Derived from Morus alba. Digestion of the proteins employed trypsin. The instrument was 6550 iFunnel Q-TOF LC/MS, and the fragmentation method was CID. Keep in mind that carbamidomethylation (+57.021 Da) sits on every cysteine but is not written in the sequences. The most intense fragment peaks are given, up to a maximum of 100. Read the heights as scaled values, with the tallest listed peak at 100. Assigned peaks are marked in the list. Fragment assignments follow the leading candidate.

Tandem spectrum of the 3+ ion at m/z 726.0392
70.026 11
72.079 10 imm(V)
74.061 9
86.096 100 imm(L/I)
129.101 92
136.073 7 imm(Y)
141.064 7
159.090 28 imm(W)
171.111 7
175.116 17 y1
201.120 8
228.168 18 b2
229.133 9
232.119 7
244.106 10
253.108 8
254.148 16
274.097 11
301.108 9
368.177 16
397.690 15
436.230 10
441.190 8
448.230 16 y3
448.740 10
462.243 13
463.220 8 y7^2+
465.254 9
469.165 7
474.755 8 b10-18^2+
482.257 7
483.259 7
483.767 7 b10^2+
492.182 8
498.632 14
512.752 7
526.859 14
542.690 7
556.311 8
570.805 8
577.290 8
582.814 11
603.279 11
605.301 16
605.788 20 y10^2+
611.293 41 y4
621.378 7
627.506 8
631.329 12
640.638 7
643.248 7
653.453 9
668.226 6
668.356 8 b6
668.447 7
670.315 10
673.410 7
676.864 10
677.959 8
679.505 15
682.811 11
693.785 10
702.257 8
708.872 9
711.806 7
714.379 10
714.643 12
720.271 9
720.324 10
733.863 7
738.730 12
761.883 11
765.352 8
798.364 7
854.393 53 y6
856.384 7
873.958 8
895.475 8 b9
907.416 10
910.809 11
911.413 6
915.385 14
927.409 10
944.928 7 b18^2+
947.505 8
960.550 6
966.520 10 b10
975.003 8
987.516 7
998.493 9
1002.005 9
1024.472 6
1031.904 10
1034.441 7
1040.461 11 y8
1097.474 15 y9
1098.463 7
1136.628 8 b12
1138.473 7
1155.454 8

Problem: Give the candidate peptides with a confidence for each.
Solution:
1. VKPDLDGLGALGDAGWYCIR (confidence 0.99)

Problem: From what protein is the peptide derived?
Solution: Putative oxidoreductase (L484_016460, W9QXT2, Morus notabilis), residues 175 to 194.